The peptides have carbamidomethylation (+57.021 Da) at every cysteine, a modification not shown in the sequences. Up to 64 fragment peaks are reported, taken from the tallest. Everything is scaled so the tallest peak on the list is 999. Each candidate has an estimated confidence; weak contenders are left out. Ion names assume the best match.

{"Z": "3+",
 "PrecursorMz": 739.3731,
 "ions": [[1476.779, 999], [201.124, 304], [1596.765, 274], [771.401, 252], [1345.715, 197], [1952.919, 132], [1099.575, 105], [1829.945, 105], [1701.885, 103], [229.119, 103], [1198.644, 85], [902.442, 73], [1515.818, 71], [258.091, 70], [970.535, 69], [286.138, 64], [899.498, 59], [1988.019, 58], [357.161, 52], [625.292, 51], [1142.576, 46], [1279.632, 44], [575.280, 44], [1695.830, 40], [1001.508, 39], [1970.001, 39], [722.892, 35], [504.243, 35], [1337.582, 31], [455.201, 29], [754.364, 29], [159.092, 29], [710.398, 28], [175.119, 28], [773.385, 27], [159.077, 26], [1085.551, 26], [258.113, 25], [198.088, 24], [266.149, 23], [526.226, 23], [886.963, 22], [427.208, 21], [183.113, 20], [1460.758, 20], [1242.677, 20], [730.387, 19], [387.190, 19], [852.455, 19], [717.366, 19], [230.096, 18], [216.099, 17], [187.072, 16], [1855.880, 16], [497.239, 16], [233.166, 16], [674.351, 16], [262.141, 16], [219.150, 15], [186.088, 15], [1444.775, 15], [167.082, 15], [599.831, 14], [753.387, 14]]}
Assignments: {"y2": 262.141, "y4": 504.243, "y5": 575.280, "y6": 674.351, "y7": 771.401, "y8": 899.498, "y9": 970.535, "y10": 1099.575, "y11": 1198.644, "y11(2+)": 599.831, "y12": 1345.715, "y13": 1444.775, "y13(2+)": 722.892, "y14": 1515.818, "y16": 1701.885, "y17(2+)": 886.963, "y18": 1829.945, "y20": 1988.019, "b2": 229.119, "b3": 286.138, "b4": 387.190, "y7-H2O": 753.387, "y20-H2O": 1970.001, "b6-H2O": 497.239, "a2": 201.124, "internal GT": 159.077, "internal AN": 186.088, "internal GE": 187.072, "internal GTG-H2O": 198.088, "internal GTG": 216.099, "internal PVANQD": 625.292}
Proposed peptides:
* DLGTGAGEAVFVEAKPVANQDK, very strong
PTMs: none
Formula: C96H154N26O34
Precursor error: -6.6 ppm
Intensity explained: 47%
Bond coverage: 17 of 21
From protein: Low temperature viability protein (SMACR_04424, A0A8S8ZR02)
Location: 92-113
Taxon: Sordaria macrospora
Neutral mass: 2215.097 Da

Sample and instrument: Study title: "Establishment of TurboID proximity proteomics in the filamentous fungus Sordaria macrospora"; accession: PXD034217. The sample derives from Sordaria macrospora. Sample conditions: material: mycelium; medium: Sordaria Westergaard's medium with 50 nM biotin and 40 mg/L arginine; time: 4 days growth; treatment: biotin boost 10 µM, 30 min; extract: biotin affinity purification (Strep-Tactin). Digestion was done with trypsin. The peptides were measured on Q Exactive HF. Fragments with a clear isotope pattern were recalculated as singly charged ions.